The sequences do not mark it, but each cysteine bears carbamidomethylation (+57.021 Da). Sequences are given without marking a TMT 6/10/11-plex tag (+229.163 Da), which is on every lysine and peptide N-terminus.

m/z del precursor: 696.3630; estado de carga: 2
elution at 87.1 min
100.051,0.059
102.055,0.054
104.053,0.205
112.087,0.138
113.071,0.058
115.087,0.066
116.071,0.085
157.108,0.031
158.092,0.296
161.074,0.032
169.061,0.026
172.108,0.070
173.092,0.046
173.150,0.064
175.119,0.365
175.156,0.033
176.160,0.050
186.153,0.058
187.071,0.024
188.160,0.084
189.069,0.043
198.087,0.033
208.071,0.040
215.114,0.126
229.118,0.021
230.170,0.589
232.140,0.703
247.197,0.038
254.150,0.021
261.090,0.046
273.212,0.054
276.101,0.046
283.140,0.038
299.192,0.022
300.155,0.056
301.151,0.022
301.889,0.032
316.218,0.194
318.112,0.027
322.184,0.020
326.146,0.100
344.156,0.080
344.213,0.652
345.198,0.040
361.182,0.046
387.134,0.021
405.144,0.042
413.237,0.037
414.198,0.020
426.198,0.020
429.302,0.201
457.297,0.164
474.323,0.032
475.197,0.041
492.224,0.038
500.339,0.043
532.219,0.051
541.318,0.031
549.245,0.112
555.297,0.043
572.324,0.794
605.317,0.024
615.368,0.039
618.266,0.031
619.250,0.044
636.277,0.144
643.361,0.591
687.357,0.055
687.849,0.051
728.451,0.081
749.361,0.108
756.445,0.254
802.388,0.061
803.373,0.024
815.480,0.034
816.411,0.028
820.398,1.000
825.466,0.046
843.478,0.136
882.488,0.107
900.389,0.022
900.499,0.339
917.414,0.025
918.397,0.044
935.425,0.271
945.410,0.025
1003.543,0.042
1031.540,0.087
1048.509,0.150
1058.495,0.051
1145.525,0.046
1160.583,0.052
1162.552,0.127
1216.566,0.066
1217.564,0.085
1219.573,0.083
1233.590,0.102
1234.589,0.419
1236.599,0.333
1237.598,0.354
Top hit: NIDALSGMEGR [99%]
Calculated monoisotopic mass: 1390.7078 Da
Error: +2.7 ppm
Intensity explained: 75%
Taxon: Mus musculus
What each peak is: 175.119 is y1, 232.140 is y2, 361.182 is y3, 492.224 is y4, 549.245 is y5, 636.277 is y6, 749.361 is y7, 820.398 is y8, 935.425 is y9, 1048.509 is y10, 344.213 is b1, 457.297 is b2, 572.324 is b3, 643.361 is b4, 756.445 is b5, 843.478 is b6, 900.499 is b7, 1031.540 is b8, 1160.583 is b9, 157.108 is y1-H2O, 158.092 is y1-NH3, 215.114 is y2-NH3, 344.156 is y3-NH3, 475.197 is y4-NH3, 532.219 is y5-NH3, 618.266 is y6-H2O, 619.250 is y6-NH3, 802.388 is y8-H2O, 803.373 is y8-NH3, 917.414 is y9-H2O, 918.397 is y9-NH3, 555.297 is b3-NH3, 825.466 is b6-H2O, 882.488 is b7-H2O, 316.218 is a1, 429.302 is a2, 615.368 is a4, 728.451 is a5, 815.480 is a6, 1003.543 is a8, 687.357 is p-H2O++, 687.849 is p-NH3++, 161.074 is int(GM-CO), 187.071 is int(DA), 189.069 is int(GM), 229.118 is int(ID), 261.090 is int(ME), 276.101 is int(SGM), 300.155 is int(IDA), 318.112 is int(GME), 405.144 is int(SGME), 413.237 is int(IDAL), 102.055 is imm. E, 104.053 is imm. M, 112.087 is imm. R-NH3, 230.170 is intact tag

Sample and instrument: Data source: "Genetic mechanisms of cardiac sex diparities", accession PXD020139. This sample is of Mus musculus origin. Sample conditions: material: heart; mixed conditions: sexes and strains or genotypes in one TMT set; fraction: 3. The peptides result from digestion with trypsin. The instrument in this experiment was Q Exactive HF; ions were fragmented by HCD.